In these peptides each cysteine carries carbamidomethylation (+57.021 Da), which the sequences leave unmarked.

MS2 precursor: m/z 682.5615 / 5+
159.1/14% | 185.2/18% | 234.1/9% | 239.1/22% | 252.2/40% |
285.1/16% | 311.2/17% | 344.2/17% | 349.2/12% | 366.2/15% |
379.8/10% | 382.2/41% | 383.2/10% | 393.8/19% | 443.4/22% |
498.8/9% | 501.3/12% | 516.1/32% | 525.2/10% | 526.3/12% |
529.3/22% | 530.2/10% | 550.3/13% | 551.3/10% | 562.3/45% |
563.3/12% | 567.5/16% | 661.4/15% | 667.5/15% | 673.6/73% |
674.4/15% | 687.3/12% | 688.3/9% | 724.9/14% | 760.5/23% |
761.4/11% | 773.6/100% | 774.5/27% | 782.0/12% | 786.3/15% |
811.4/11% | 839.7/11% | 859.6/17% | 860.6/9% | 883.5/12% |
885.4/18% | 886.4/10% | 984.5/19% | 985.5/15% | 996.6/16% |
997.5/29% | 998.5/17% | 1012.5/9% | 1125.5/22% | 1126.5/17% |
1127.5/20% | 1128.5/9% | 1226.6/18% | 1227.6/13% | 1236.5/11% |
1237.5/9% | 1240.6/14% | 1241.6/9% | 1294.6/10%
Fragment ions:
y2 +PK(+8)	252.2
y3 +N	366.2
y5 +PV	562.3
y6 +V	661.4
y7 +V	760.5
y8 +V	859.6
y9 +H	996.6
y9++	498.8
y10++ +H	567.5
y12++ +TV	667.5
y13++ +D	724.9
y14++ +P	773.6
b3 +IMH	382.2
b4 +F	529.3
b8	1012.5
b9 +D	1127.5
b10 +L	1240.6
b13++ +K(+8)GE	782.0
b14++ +D	839.7
y2-H2O	234.1
y3-NH3	349.2
a4	501.3
a7	885.4
a8	984.5
imm. W	159.1
b3 isotope	383.2
b4 isotope	530.2
y5 isotope	563.3
y7 isotope	761.4
y8 isotope	860.6
b9 isotope	1128.5
b10 isotope	1241.6
Shortlist:
#1 IMHFPTWVDLK(+8)GEDSVPDTVHHVVVPVNPK(+8), 0.99
Modified residues: a heavy SILAC label on K11 and a heavy SILAC label on K30
Theoretical neutral mass: 3407.7671 Da
Matched intensity: 52%
Backbone bonds with an ion: 18 of 29
Source protein: ATP-dependent RNA helicase DDX1 (DDX1, Q92499)
Residues: 422-451
Stretches of unproven order: I1-H3, P5-V8, K11-E13, S15-V16, T19-V20, P26-V27, P29-K30

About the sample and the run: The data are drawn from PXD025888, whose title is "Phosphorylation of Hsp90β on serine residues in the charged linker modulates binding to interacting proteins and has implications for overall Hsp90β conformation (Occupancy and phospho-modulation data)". In terms of species, the sample is from Homo sapiens. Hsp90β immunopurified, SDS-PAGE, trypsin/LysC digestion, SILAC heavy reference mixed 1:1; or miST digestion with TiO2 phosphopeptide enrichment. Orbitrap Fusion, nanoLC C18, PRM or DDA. The spectra were recorded on Orbitrap Fusion. Expect fragment mass errors of up to 0.5 m/z.